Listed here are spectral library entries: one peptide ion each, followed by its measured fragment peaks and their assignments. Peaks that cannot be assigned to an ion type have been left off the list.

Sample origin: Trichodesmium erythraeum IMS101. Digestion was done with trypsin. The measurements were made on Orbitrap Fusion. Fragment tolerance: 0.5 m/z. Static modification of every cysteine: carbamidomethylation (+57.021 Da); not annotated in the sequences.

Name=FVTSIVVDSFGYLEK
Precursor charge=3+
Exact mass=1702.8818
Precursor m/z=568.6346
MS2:
{136.0, 20} "imm(Y)"|{147.1, 18} "y1"|{219.1, 52} "a2"|{247.1, 56} "b2"|{258.1, 21} "y2-18"|{276.2, 29} "y2"
{330.2, 13} "b3-18"|{348.1, 19} "b3"|{389.2, 64} "y3"|{417.2, 51} "b4-18"|{431.2, 20} "b8^2"|{435.3, 36} "b4"
{520.3, 19} "a5 or y9-18^2"|{529.3, 16} "y9^2"|{530.3, 57} "b5-18"|{548.3, 28} "b5"|{552.2, 39} "y4"|{609.3, 100} "y5"
{629.3, 16} "b6-18"|{647.3, 29} "b6"|{756.4, 26} "y6"|{779.3, 29} "b14^2 or y14^2"|{843.4, 47} "y7"|{844.4, 27} "y7 M+1"
{958.4, 50} "y8"|{959.4, 39} "y8 M+1"|{1057.4, 14} "y9"
END
Posterior probability: 0.99

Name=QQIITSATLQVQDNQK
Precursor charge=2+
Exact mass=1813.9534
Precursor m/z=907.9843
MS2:
{239.0, 62} "b2-18"|{240.1, 100} "b2-17"|{257.1, 92} "b2"|{352.2, 100} "b3-18"|{370.2, 70} "b3"|{465.2, 34} "b4-18"
{504.2, 32} "y4"|{632.2, 36} "y5"|{724.4, 32} "b7-18"|{731.2, 90} "y6"|{841.4, 32} "y7-18"|{842.4, 41} "y7-17"
{1067.6, 46} "b10-17"|{1073.5, 37} "y9"|{1231.6, 39} "y11"|{1332.6, 50} "y12"|{1333.6, 46} "y12 M+1"|{1445.7, 46} "y13"
END
Posterior probability: 0.99

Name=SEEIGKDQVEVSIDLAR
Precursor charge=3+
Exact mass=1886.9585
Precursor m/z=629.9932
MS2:
{175.2, 24} "y1"|{189.0, 53} "a2"|{199.1, 10} "b2-18"|{217.1, 51} "b2"|{246.1, 36} "y2"|{346.1, 34} "b3"
{359.2, 41} "y3"|{360.2, 12} "y3 M+1"|{431.2, 6} "a4"|{457.3, 7} "y4-17"|{474.2, 36} "y4"|{475.2, 15} "y4 M+1"
{587.3, 26} "y5"|{644.3, 9} "b6"|{657.3, 18} "y6-17"|{658.4, 8} "y6-17 M+1"|{674.3, 100} "y6"|{675.3, 46} "y6 M+1"
{759.4, 8} "b7"|{772.4, 8} "y14^2"|{773.4, 68} "y7"|{827.4, 86} "y15-18^2"|{884.4, 7} "y8-18"|{887.3, 20} "b8"
{888.3, 11} "b8 M+1"|{902.4, 57} "y8"|{986.4, 19} "b9"|{1001.6, 17} "y9"|{1002.5, 13} "y9 M+1"|{1115.5, 9} "b10"
{1129.6, 8} "y10"|{1244.5, 16} "y11"
END
Posterior probability: 0.99